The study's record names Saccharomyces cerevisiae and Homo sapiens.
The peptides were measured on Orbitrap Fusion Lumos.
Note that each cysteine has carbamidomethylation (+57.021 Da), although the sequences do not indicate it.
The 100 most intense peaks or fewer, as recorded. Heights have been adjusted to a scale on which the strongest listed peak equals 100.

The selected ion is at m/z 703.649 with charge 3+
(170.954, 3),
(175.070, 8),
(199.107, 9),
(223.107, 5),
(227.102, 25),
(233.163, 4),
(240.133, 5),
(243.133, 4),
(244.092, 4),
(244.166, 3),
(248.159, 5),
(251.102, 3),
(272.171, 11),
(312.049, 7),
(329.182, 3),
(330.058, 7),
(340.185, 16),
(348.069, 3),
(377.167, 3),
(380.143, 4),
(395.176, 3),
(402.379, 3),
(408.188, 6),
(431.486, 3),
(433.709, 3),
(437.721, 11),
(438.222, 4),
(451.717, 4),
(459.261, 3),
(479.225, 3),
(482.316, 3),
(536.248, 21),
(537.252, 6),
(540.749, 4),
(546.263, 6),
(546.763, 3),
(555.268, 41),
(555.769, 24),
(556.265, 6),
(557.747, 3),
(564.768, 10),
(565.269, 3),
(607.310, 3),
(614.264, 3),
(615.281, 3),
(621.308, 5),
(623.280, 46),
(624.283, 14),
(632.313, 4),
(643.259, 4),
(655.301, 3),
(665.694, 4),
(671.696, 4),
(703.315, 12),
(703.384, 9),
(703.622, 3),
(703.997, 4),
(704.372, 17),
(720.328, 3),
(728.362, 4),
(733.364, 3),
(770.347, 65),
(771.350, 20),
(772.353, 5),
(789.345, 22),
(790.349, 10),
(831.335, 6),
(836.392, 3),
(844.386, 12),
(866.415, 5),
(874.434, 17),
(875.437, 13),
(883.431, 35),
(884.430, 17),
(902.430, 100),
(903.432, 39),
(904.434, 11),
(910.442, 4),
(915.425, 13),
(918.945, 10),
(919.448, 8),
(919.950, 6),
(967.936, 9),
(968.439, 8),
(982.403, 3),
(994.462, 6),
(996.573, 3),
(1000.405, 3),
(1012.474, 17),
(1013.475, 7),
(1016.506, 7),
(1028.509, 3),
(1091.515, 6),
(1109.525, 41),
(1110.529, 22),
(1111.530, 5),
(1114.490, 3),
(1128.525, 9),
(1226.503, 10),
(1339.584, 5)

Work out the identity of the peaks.
* 248.159 = y_2 +TK
* 408.188 = y_3 +C
* 479.225 = y_4 +A
* 536.248 = y_5 +G
* 623.280 = y_6 +S
* 770.347 = y_7 +F
* 883.431 = y_8 +L
* 1012.474 = y_9 +E
* 1109.525 = y_10 +P
* 555.268 = y_10^2
* 967.936 = y_17^2
* 175.070 = b_2 +SS
* 720.328 = b_7
* 1000.405 = b_9 +S[+79.9663]I
* 1226.503 = b_11 +PE
* 1339.584 = b_12 +L
* 377.167 = y_7-NH3^2
* 866.415 = y_8-NH3
* 433.709 = y_8-NH3^2
* 994.462 = y_9-H2O
* 1091.515 = y_10-H2O
* 546.263 = y_10-H2O^2
* 915.425 = y_16-H2O^2
* 918.945 = y_17-H3PO4^2
* 244.092 = b_3-H2O
* 789.345 = b_8-H3PO4
* 395.176 = b_8-H3PO4^2
* 902.430 = b_9-H3PO4
* 982.403 = b_9-H2O
* 451.717 = b_9-H3PO4^2
* 1128.525 = b_11-H3PO4
* 564.768 = b_11-H3PO4^2
* 621.308 = b_12-H3PO4^2
* 199.107 = int PE-CO
* 227.102 = int PE
* 243.133 = int EL
* 340.185 = int IPE
* 537.252 = y_5 iso1
* 546.763 = y_10-H2O^2 iso1
* 555.769 = y_10^2 iso1
* 556.265 = y_10^2 iso2
* 565.269 = b_11-H3PO4^2 iso1
* 624.283 = y_6 iso1
* 771.350 = y_7 iso1
* 772.353 = y_7 iso2
* 790.349 = b_8-H3PO4 iso1
* 884.430 = y_8 iso1
* 903.432 = b_9-H3PO4 iso1
* 904.434 = b_9-H3PO4 iso2
* 919.448 = y_17-H3PO4^2 iso1
* 919.950 = y_17-H3PO4^2 iso2
* 968.439 = y_17^2 iso1
* 1013.475 = y_9 iso1
* 1110.529 = y_10 iso1
* 1111.530 = y_10 iso2

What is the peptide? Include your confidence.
{"SSSSSRQS[+79.9663]IPELFSGACTK": "very likely", "SSS[+79.9663]SSRQSIPELFSGACTK": "long shot"}

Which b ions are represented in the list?
b2, b7, b9, b11 and b12.

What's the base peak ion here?
m/z 902.430 = b_9-H3PO4; the first 9 residues (SSSSSRQSI), charge 1+ after loss of phosphoric acid.

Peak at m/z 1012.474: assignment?
m/z 1012.474 = y_9; the last 9 residues (ELFSGACTK), charge 1+.

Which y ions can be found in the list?
y2, y3, y4, y5, y6, y7, y8, y9, y10 and y17.